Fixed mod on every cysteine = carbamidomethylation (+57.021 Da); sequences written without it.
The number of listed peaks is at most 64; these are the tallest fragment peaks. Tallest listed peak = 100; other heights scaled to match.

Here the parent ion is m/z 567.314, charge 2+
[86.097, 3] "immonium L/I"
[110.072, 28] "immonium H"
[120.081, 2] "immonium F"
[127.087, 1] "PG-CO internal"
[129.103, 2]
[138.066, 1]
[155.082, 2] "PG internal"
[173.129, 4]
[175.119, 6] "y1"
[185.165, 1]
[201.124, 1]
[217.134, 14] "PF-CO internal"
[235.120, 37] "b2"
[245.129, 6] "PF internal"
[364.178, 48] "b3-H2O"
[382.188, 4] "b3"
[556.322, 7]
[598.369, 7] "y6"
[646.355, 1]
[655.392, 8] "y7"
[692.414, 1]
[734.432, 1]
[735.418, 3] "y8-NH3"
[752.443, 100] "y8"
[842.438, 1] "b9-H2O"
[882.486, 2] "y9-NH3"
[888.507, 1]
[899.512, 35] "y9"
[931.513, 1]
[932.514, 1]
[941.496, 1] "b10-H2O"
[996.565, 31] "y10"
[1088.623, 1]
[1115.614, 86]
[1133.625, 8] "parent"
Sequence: HPFPGPGLGVR (almost certain, 99%)
Modified residues: none | Molecular formula: C53H80N16O12 | Share of listed intensity explained: 76% | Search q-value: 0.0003

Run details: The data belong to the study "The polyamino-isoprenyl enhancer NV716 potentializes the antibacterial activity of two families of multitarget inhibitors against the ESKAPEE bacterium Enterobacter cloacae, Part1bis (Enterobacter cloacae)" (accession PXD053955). The sample derives from Enterobacter cloacae. Conditions of this sample: strain: ATCC 23355; material: cell lysate; extract: streptavidin enrichment of click-labelled proteins. Cleavage enzyme: trypsin. MS/MS acquired on Q Exactive Plus. Fragments with a clear isotope pattern were recalculated as singly charged ions.